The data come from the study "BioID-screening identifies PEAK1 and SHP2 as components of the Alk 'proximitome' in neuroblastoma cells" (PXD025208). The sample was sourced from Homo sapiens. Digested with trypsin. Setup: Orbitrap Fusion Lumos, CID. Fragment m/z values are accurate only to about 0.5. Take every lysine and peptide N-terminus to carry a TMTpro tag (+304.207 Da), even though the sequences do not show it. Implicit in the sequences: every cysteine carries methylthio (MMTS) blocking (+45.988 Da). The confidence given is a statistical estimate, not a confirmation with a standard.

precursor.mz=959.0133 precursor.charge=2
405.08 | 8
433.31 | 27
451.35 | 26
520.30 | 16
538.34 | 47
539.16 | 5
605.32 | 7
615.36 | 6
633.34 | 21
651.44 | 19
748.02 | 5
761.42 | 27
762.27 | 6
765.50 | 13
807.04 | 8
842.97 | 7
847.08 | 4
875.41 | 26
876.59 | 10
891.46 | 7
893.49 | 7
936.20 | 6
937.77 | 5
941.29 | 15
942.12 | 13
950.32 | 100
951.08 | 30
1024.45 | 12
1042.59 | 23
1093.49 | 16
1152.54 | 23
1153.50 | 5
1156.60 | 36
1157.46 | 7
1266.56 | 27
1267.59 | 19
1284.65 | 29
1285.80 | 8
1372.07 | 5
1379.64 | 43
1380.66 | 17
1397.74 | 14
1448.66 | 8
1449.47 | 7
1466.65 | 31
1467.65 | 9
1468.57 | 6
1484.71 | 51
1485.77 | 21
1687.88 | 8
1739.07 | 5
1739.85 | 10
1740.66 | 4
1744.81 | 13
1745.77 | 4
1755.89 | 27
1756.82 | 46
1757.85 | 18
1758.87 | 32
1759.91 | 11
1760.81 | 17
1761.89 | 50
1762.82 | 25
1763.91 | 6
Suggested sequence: QSLQNCQNLSK
Conf.: 99%
Modified residues: only the fixed ones
Elemental formula: C67[13C]14H139N19[15N]4O25S2
Calculated monoisotopic mass: 1916.0105 Da
Precursor mass error: +0.8 ppm
Explained intensity: 62%
Backbone bonds with an ion: 10 of 10
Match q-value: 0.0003
Protein: Girdin (CCDC88A, Q3V6T2)
Precursor neutral mass: 1916.012 Da
Order not fixed by the main ion series: none
Marked peaks:
ion	m/z
p-H2O++	950.32
y10	1484.71
y2	538.34
b9	1379.64
y7	1156.60
b10	1466.65
y8	1284.65
b8	1266.56
b1	433.31
b4	761.42
b5	875.41
y1	451.35
b7	1152.54
y6	1042.59
b3	633.34
y10 iso1	1485.77
y3	651.44
b2	520.30
y9	1397.74
y4	765.50
b6	1024.45
b5 iso1	876.59
b10 iso1	1467.65
b10-H2O	1448.66
y8 iso1	1285.80
y7 iso1	1157.46
y5	893.49
a3	605.32
b10-H2O iso1	1449.47
b4 iso1	762.27
b3-H2O	615.36
b7 iso1	1153.50
y2 iso1	539.16